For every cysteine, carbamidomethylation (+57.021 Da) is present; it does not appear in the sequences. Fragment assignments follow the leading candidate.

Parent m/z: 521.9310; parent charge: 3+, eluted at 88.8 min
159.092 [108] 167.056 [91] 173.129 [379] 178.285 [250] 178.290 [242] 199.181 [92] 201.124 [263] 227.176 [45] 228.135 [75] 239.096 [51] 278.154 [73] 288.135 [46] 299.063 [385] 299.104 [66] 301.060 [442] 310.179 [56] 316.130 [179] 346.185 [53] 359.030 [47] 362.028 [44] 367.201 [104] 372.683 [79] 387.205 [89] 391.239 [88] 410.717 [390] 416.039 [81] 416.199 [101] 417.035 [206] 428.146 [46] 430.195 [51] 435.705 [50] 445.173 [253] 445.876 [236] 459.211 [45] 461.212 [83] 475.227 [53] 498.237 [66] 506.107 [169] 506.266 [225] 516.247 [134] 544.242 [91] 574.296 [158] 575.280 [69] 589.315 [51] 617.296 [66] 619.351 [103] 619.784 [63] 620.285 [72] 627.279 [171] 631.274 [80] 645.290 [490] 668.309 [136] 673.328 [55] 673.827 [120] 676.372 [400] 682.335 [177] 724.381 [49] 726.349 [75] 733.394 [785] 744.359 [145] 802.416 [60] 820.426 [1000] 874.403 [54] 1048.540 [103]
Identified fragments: 278.15: y2 +MK | 391.24: y3 +I | 506.27: y4 +D | 619.35: y5 +L | 310.18: y5^2+ | 676.37: y6 +G | 733.39: y7 +G | 367.20: y7^2+ | 820.43: y8 +S | 410.72: y8^2+ | 1048.54: y10 +EV | 682.34: y12^2+ +WE | 201.12: b2 +TV | 387.21: b3 +W | 516.25: b4 +E | 645.29: b5 +E | 744.36: b6 +V | 802.42: y8-H2O | 673.33: y12-H2O^2+ | 673.83: y12-NH3^2+ | 498.24: b4-H2O | 627.28: b5-H2O | 726.35: b6-H2O | 173.13: a2 | 617.30: a5 | 228.14: internal GGL | 288.14: internal WE-CO | 316.13: internal WE | 445.17: internal WEE | 544.24: internal VWEE | 159.09: immonium W
Rank 1: TVWEEVSGGLDIMK [secure, 99%]
Modifications: none
Molecular formula: C69H110N16O23S
Explained intensity: 63%
Species: Escherichia coli
Precursor neutral mass: 1562.771 Da

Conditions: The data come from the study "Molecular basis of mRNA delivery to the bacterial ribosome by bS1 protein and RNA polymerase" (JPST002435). The sample under study is from Escherichia coli. The study examines how the 30S ribosomal subunit is recruited to mRNAs by ribosomal protein bS1 and RNA polymerase, combining cryo-EM, single-molecule fluorescence and whole-cell cross-linking mass spectrometry. These runs are peptide size-exclusion fractions of one cross-linked E. coli sample enriched by RNA polymerase (RpoB) pull-down, each injected once or twice. Sample conditions: fraction: peptide SEC fraction 11. The peptides come from proteins digested with trypsin. The instrument in this experiment was Orbitrap Fusion Lumos; ions were fragmented by HCD.